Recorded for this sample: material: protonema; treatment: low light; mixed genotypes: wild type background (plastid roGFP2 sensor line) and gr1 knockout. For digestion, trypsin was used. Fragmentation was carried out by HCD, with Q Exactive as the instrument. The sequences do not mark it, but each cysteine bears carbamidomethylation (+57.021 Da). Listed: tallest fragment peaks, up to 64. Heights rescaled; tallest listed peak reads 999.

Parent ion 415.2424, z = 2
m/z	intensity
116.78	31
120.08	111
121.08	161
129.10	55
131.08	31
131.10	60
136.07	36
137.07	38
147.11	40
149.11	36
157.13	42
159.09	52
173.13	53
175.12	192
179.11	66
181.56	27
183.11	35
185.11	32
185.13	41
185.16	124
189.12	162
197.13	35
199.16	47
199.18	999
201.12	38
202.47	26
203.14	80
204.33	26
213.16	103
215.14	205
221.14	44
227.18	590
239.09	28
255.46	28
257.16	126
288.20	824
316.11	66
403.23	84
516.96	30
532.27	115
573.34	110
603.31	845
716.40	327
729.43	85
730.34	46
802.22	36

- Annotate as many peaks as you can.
  157.13 -> int. LA-CO; 175.12 -> y1; 185.13 -> int. LA; 199.18 -> a2; 227.18 -> b2; 288.20 -> y2; 316.11 -> int. AED; 403.23 -> y3; 532.27 -> y4; 603.31 -> y5; 716.40 -> y6

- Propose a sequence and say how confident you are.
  {"ILAEDLR": "confident"}

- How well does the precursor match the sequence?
  Compared with the calculated m/z (415.2425), the error amounts to -0.3 ppm.

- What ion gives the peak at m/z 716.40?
  m/z 716.40 is identified as y6, representing the last 6 residues (LAEDLR), charge 1+.

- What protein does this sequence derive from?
  Serpin domain-containing protein (LOC112293975, A0A2K1L3A3), residues 259 to 265.

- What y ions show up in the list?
  y1, y2, y3, y4, y5 and y6.